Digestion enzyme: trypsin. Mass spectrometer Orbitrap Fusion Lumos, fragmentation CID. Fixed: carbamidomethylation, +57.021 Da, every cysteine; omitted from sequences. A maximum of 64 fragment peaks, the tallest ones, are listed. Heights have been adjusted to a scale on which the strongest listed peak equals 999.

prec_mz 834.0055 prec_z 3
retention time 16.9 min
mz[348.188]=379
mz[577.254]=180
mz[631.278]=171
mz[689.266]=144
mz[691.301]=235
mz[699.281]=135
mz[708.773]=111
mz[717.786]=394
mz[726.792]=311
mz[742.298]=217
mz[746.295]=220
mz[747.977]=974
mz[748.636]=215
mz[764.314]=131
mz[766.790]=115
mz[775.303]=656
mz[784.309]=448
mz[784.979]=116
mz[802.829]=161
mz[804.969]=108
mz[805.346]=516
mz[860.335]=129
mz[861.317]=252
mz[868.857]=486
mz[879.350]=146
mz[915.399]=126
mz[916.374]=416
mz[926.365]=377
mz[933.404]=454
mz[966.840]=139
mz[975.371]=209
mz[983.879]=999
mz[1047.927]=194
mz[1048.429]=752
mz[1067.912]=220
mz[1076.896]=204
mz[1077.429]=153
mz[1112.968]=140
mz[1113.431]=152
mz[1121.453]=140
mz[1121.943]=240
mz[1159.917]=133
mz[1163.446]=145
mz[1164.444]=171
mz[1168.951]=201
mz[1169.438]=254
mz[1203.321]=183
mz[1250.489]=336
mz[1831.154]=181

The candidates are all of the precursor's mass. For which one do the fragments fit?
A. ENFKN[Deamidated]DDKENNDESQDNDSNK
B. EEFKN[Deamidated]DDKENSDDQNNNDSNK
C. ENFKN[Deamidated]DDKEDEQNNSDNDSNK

Answer: B
The number of matched b and y ions is 4 for A, 16 for B and 4 for C.

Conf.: 99%
Annotated peaks:
m/z 348.188: y3+
m/z 577.254: y5+
m/z 631.278: b5-H2O+
m/z 691.301: y6+
m/z 717.786: b12-H2O++
m/z 726.792: b12++
m/z 746.295: b6-H2O+
m/z 747.977: y19+++
m/z 764.314: b6+
m/z 775.303: b13-H2O++
m/z 784.309: b13++
m/z 802.829: y14-NH3++
m/z 805.346: y7+
m/z 860.335: y15-NH3++
m/z 868.857: y15++
m/z 915.399: y8-H2O+
m/z 916.374: y8-NH3+
m/z 926.365: y16++
m/z 933.404: y8+
m/z 975.371: y17-NH3++
m/z 983.879: y17++
m/z 1047.927: y18++
m/z 1048.429: y9+
m/z 1067.912: b18-H2O++
m/z 1121.453: y19++
m/z 1163.446: y10+
m/z 1164.444: y10+ 13C
m/z 1250.489: y11+